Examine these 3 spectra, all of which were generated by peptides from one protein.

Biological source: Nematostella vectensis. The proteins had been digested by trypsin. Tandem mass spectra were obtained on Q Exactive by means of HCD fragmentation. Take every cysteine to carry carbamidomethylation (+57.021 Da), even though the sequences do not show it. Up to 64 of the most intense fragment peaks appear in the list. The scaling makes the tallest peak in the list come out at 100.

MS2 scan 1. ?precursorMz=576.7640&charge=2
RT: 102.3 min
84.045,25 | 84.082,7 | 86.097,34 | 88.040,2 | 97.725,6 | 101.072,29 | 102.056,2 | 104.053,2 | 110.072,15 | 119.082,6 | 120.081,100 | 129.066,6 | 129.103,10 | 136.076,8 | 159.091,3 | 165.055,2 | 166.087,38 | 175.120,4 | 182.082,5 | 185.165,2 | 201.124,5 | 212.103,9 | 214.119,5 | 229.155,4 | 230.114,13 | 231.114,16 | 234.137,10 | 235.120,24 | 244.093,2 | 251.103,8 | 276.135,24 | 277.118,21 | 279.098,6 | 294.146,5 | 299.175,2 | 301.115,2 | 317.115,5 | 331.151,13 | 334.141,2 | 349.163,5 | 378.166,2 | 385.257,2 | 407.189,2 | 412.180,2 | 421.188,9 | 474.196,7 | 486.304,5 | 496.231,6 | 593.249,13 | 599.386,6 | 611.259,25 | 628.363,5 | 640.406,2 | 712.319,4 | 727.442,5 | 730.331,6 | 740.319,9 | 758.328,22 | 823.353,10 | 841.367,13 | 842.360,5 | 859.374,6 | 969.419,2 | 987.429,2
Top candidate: HPNFDFTQF
Posterior probability: 99%
Marked peaks: 120.081 -> immonium F; 166.087 -> y1; 101.072 -> immonium Q; 84.045 -> immonium Q-NH3; 611.259 -> b5; 276.135 -> y2-H2O; 235.120 -> b2; 758.328 -> b6; 277.118 -> y2-NH3; 110.072 -> immonium H; 841.367 -> b7-H2O; 230.114 -> int TQ; 593.249 -> b5-H2O; 331.151 -> b3-H2O; 212.103 -> int PN; 740.319 -> b6-H2O; 421.188 -> b7-H2O²⁺; 474.196 -> int PNFD; 859.374 -> b7; 730.331 -> a6; 496.231 -> b4; 294.146 -> y2; 349.163 -> b3; 88.040 -> immonium D; 969.419 -> b8-H2O; 378.166 -> y3-NH3; 987.429 -> b8

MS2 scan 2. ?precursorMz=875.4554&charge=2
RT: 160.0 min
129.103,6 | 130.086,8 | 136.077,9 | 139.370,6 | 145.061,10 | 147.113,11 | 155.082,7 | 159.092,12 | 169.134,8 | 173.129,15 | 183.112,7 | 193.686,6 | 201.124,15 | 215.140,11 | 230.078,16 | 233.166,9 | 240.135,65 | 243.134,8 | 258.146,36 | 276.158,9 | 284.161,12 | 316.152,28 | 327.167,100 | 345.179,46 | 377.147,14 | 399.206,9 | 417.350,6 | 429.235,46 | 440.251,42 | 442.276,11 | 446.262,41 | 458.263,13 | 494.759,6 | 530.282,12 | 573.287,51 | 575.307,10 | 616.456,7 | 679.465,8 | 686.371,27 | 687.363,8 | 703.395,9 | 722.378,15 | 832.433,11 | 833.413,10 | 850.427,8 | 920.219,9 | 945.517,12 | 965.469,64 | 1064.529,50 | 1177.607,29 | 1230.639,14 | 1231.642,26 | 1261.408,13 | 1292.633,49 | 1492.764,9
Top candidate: (carb)-TLSLDIVDQFEGLEK
Posterior probability: 90%
Marked peaks: 327.167 -> b3-H2O; 240.135 -> b2-H2O; 965.469 -> y8; 573.287 -> b5; 1064.529 -> y9; 1292.633 -> y11; 429.235 -> y4-NH3; 345.179 -> b3; 440.251 -> b4-H2O; 446.262 -> y4; 258.146 -> b2; 1177.607 -> y10; 316.152 -> int SLD; 686.371 -> b6; 201.124 -> int LS; 173.129 -> int LS-CO; 722.378 -> y6; 458.263 -> b4; 832.433 -> y7-H2O; 147.113 -> y1; 215.140 -> int LE-CO; 833.413 -> y7-NH3; 145.061 -> b1; 575.307 -> y5; 1492.764 -> y13; 276.158 -> y2; 850.427 -> y7; 243.134 -> int LE; 130.086 -> y1-NH3; 183.112 -> int LS-H2O; 129.103 -> y1-H2O

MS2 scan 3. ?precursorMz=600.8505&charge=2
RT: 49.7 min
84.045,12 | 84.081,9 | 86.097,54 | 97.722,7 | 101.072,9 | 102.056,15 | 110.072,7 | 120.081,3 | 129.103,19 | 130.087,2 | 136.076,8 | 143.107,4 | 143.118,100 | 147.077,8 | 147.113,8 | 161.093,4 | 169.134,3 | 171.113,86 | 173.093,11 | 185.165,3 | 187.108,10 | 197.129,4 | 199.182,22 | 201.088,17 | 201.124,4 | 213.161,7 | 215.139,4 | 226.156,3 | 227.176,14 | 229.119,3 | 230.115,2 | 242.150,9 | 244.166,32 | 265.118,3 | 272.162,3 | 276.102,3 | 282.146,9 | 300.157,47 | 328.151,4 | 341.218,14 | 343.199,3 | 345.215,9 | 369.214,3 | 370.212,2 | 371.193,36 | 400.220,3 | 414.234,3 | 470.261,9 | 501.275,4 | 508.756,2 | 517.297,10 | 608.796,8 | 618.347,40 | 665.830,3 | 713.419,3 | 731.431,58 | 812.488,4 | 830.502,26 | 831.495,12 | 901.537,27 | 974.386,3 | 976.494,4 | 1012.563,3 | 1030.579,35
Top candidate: AVEAVITTATPK
Posterior probability: 99%
Marked peaks: 143.118 -> a2; 171.113 -> b2; 731.431 -> y7; 86.097 -> immonium L/I; 300.157 -> b3; 618.347 -> y6; 371.193 -> b4; 1030.579 -> y10; 244.166 -> y2; 901.537 -> y9; 830.502 -> y8; 129.103 -> y1-H2O; 201.088 -> int EA; 102.056 -> immonium E; 84.045 -> immonium E-H2O; 173.093 -> int TA; 517.297 -> y5; 345.215 -> y3; 282.146 -> b3-H2O; 470.261 -> b5; 84.081 -> immonium K-NH3; 147.113 -> y1; 213.161 -> int VI; 201.124 -> int VE-CO; 197.129 -> int IT-H2O; 215.139 -> int IT; 812.488 -> y8-H2O; 226.156 -> y2-H2O; 229.119 -> int VE; 185.165 -> int VI-CO; 1012.563 -> y10-H2O; 343.199 -> a4; 713.419 -> y7-H2O; 272.162 -> a3; 130.087 -> y1-NH3

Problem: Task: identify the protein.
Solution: Alanine--glyoxylate aminotransferase (NEMVEDRAFT_v1g170730, A7SHM7).

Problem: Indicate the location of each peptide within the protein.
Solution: AVEAVITTATPK (115-126), TLSLDIVDQFEGLEK (270-284), HPNFDFTQF (357-365).

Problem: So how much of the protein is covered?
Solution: 9% of the protein: 36 of 423 residues.